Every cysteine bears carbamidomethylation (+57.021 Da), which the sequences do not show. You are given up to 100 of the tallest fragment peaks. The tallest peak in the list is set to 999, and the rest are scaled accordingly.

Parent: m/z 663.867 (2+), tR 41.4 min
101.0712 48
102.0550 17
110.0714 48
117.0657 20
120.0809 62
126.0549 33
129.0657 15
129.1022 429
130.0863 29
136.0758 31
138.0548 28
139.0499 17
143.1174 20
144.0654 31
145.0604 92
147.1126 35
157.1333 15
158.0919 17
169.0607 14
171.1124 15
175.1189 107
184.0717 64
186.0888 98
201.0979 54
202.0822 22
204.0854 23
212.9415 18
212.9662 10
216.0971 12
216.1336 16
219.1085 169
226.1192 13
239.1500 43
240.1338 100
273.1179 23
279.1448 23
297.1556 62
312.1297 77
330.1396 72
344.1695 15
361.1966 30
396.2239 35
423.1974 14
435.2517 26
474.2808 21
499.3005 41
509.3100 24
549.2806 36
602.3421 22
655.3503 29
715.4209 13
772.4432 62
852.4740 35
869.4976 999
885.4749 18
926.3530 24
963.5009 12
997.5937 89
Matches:
1. GSGQKPGLQIWR, probability 0.99
Modified residues: none | Chemical formula: C59H95N19O16 | Bonds covered: 10 of 11 | Protein match: Actin-modulator (DPMN_004108, A0A9D4RVD9) | Protein positions: 92-103 | Measured neutral mass: 1325.719 Da | Order taken from the database: G1-S2
Explained peaks: imm(Q) = 101.0712 | a2 = 117.0657 | internal GL-CO = 143.1174 | b2 = 145.0604 | y1-NH3 = 158.0919 | internal GL = 171.1124 | y1 = 175.1189 | b3-H2O = 184.0717 | internal GQ = 186.0888 | b3 = 202.0822 | internal SGQ = 273.1179 | b4-H2O = 312.1297 | b4 = 330.1396 | y2-NH3 = 344.1695 | y2 = 361.1966 | internal PGLQ = 396.2239 | y7++ = 435.2517 | y3 = 474.2808 | y8++ = 499.3005 | internal PGLQI = 509.3100 | y4 = 602.3421 | parent-NH3++ = 655.3503 | y5 = 715.4209 | y6 = 772.4432 | y7-NH3 = 852.4740 | y7 = 869.4976 | y8 = 997.5937

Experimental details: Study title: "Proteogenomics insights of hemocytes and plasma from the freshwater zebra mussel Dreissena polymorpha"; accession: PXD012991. The sample was obtained from Dreissena polymorpha. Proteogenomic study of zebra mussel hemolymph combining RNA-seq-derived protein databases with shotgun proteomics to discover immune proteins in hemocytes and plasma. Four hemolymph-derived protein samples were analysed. The protease used was trypsin. Instrument: Q Exactive.